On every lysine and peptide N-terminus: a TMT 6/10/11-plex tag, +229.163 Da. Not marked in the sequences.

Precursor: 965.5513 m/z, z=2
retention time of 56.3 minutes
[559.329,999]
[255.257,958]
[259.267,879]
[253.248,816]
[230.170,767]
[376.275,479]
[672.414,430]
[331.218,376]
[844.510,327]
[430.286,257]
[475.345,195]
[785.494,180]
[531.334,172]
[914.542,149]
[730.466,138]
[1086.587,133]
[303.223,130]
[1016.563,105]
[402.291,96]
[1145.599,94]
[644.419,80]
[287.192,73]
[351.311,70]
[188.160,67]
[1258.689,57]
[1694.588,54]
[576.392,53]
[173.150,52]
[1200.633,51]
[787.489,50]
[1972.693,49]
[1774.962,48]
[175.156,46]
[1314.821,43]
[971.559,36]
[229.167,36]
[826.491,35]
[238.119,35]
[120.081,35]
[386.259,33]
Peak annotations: whole tag at 230.170 | a1 at 303.223 | b1 at 331.218 | y1 at 376.275 | a2 at 402.291 | b2 at 430.286 | y2 at 475.345 | a3 at 531.334 | b3 at 559.329 | y3 at 576.392 | a4 at 644.419 | b4 at 672.414 | y5 at 730.466 | b5 at 785.494 | y6 at 787.489 | y7-H2O at 826.491 | y7 at 844.510 | b6 at 914.542 | b7 at 971.559 | y9 at 1016.563 | b8 at 1086.587 | y10 at 1145.599 | b10 at 1200.633 | y11 at 1258.689
Candidate sequences:
  TVEILEGN(+0.98)GGPGTVK, near certain, 99%
Bond coverage: 13 of 14
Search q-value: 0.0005
Protein: ABA-responsive protein ABR18 (Q06930)
Position in protein: 40-54
Protein's organism: Pisum sativum
Measured neutral mass: 1929.088 Da

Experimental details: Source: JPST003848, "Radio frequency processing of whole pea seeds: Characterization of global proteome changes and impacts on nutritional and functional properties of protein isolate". This sample is of Lathyrus oleraceus subsp. oleraceus origin. Recorded for this sample: material: seed protein isolate. Digestion enzyme: trypsin. Data acquired on Q Exactive.